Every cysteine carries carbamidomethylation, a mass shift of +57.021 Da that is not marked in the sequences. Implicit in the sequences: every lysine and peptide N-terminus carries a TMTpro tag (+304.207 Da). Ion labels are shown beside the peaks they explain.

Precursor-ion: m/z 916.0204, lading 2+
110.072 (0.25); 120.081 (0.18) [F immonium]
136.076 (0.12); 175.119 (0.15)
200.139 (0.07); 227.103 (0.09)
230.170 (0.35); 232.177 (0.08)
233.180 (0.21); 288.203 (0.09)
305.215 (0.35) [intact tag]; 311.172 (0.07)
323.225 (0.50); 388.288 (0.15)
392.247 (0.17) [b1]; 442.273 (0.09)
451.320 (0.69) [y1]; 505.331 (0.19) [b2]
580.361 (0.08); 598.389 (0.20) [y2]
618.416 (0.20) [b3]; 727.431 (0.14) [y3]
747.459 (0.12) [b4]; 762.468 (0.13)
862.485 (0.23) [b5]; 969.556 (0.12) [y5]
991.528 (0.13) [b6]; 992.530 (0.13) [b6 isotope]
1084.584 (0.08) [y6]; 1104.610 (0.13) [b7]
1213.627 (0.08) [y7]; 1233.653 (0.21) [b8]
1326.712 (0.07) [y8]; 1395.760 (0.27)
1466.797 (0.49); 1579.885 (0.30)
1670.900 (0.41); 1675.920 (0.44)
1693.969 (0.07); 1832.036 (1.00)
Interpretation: SLIEDEIEFK 0.99
Modifications: only the fixed ones
Chemical formula: C71[13C]14H137N13[15N]4O26
Monoisotopic mass: 1830.0272 Da
Mass error: -0.5 ppm
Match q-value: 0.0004
Protein: Dystonin (DST, A0A9F5N2J8)
Measured neutral mass: 1830.026 Da
Order not shown by the fragments: none

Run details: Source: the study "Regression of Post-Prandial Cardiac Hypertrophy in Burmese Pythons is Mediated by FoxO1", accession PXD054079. Source species: Python bivittatus. The protease used was trypsin. Note that the instrument was Q Exactive HF-X. Fragments with a clear isotope pattern were recalculated as singly charged ions.